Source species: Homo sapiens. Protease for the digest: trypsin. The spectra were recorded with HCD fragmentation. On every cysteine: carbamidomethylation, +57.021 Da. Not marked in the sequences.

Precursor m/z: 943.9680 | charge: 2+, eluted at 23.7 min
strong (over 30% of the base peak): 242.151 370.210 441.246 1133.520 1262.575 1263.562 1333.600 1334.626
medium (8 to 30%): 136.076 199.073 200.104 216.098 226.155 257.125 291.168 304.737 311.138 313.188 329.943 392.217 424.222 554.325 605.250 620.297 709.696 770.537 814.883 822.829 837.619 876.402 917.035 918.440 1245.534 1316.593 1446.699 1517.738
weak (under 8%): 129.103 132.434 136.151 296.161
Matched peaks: 1333.600 [y12], 1262.575 [y11], 441.246 [b4], 242.151 [b2], 370.210 [b3], 1133.520 [y10], 814.883 [y15-NH3++], 620.297 [y6], 424.222 [b4-NH3], 1517.738 [y14], 554.325 [b5], 216.098 [internal-NT], 1446.699 [y13], 200.104 [internal-QA], 313.188 [internal-QAL], 392.217 [y4], 1316.593 [y12-NH3], 1245.534 [y11-NH3], 291.168 [y3], 257.125 [internal-QQ], 129.103 [y1-H2O]
Suggested sequence: LQQALAEQQQQ(deam)NNTSGK
How sure: speculative
Also possible: LQQALAEQQ(deam)QQNNTSGK - speculative; LQQALAEQ(deam)QQQNNTSGK - speculative; LQQALAEQQQ(deam)QNNTSGK - speculative
Too few site-determining ions to place the modification firmly.
Species: Homo sapiens
Neutral mass: 1885.921 Da